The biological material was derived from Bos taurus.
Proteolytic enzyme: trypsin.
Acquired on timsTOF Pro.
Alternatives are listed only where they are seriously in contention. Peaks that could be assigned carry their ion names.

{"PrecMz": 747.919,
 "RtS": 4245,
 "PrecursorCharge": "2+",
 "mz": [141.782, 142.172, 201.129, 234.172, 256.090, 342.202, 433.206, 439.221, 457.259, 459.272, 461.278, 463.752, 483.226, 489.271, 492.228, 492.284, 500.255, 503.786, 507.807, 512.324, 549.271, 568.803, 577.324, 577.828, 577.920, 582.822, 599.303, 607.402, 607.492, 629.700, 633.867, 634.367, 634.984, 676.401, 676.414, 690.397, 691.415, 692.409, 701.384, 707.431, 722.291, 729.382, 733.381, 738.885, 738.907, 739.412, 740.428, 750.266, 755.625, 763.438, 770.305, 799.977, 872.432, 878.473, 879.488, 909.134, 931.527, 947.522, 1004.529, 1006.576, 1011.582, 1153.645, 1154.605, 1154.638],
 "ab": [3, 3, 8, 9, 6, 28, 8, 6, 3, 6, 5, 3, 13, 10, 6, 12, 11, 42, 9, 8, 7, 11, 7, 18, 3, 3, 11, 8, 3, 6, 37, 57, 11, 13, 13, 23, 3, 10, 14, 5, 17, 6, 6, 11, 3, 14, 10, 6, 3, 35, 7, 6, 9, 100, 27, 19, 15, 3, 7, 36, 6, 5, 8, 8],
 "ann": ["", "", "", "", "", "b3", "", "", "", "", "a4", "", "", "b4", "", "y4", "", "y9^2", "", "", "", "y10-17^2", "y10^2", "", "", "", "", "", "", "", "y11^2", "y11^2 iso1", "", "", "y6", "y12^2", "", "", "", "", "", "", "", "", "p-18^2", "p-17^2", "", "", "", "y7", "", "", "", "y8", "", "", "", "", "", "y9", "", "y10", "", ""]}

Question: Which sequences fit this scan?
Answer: DLLFKDSALGFLR
Reliability: 0.99
Lower-ranked matches: none in contention

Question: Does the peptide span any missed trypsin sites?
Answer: missed=1; after K5.